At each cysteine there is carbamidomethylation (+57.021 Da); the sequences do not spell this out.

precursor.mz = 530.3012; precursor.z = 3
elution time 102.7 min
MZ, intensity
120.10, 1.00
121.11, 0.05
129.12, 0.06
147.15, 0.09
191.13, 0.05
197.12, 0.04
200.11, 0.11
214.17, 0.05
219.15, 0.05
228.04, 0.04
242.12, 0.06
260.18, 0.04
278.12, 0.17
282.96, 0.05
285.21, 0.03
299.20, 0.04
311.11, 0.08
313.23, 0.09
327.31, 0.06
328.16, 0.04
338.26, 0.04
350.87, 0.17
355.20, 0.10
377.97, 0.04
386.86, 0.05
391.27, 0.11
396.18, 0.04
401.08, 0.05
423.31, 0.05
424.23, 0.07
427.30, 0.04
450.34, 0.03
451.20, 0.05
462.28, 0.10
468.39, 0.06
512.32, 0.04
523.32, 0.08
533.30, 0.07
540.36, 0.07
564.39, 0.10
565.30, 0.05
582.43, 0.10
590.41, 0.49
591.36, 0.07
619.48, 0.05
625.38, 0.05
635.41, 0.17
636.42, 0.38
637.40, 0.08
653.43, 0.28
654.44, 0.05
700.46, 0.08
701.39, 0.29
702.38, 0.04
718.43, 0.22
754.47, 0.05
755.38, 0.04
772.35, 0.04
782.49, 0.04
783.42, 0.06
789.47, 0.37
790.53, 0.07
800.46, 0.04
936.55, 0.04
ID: QLLLNAFAQGAALMK
Estimated confidence: very strong, 99%
Monoisotopic mass: 1587.8807 Da; Error: +0.7 ppm; Bonds covered: 13 of 14; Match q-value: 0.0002; Source protein: Glucose-6-phosphate isomerase (pgi, A0A7Y7QVG8); Position in protein: 394-408
What each peak is: immonium F at 120.10; y1-H2O at 129.12; y1 at 147.15; a2 at 214.17; b2 at 242.12; y2-H2O at 260.18; y2 at 278.12; a3 at 327.31; b3-NH3 at 338.26; b3 at 355.20; y3 at 391.27; b4-H2O at 450.34; y4 at 462.28; b4 at 468.39; y5 at 533.30; b5-H2O or b11²⁺ at 564.39; b5 at 582.43; y6 at 590.41; y6 13C at 591.36; b6-H2O at 635.41; b6-NH3 at 636.42; b6-NH3 13C at 637.40; b6 at 653.43; b6 13C at 654.44; y7-NH3 at 701.39; y7-NH3 13C at 702.38; y7 at 718.43; b7-H2O at 782.49; y8 at 789.47; y8 13C at 790.53; b7 at 800.46; y9 at 936.55

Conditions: The study's record names Rhizobium sp. Leaf68 and Sphingomonas sp. Leaf257. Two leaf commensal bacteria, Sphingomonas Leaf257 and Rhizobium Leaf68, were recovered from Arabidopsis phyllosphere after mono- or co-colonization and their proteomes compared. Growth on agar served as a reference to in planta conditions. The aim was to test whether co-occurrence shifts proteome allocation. enzyme=trypsin. MS/MS on Orbitrap Fusion, fragmentation by HCD. MS2 resolution: low (0.5 m/z tolerance).